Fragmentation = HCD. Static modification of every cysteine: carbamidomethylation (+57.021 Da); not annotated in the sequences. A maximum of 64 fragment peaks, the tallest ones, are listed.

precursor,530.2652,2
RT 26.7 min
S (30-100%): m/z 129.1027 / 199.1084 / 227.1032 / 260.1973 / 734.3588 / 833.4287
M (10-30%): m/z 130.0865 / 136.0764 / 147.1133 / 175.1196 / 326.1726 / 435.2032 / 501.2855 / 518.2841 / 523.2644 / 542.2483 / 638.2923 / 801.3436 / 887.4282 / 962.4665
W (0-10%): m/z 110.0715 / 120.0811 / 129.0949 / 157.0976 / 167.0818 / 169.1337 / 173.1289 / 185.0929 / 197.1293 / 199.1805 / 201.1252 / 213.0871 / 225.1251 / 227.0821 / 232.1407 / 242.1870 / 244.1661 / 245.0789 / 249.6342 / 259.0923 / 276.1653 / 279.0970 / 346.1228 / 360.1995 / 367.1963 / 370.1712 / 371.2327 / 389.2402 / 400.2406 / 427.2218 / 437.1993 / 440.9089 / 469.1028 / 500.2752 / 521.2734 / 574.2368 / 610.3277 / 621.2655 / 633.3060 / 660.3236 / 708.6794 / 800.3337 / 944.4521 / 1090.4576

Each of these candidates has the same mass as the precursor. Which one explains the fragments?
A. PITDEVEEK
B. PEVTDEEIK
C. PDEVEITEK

Candidate B, PEVTDEEIK. Matches (b and y ions) = 4 for A, 13 for B and 3 for C.

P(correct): 99%
Assignments:
  147.1133 y1 +K
  260.1973 y2 +I
  389.2402 y3 +E
  518.2841 y4 +E
  633.3060 y5 +D
  734.3588 y6 +T
  833.4287 y7 +V
  962.4665 y8 +E
  227.1032 b2 +PE
  326.1726 b3 +V
  427.2218 b4 +T
  542.2483 b5 +D
  800.3337 b7 +EE
  129.1027 y1-H2O
  130.0865 y1-NH3
  242.1870 y2-H2O
  371.2327 y3-H2O
  500.2752 y4-H2O
  944.4521 y8-H2O
  199.1084 a2
  173.1289 internal VT-CO
  201.1252 internal VT
  245.0789 internal DE
  259.0923 internal EE
  346.1228 internal TDE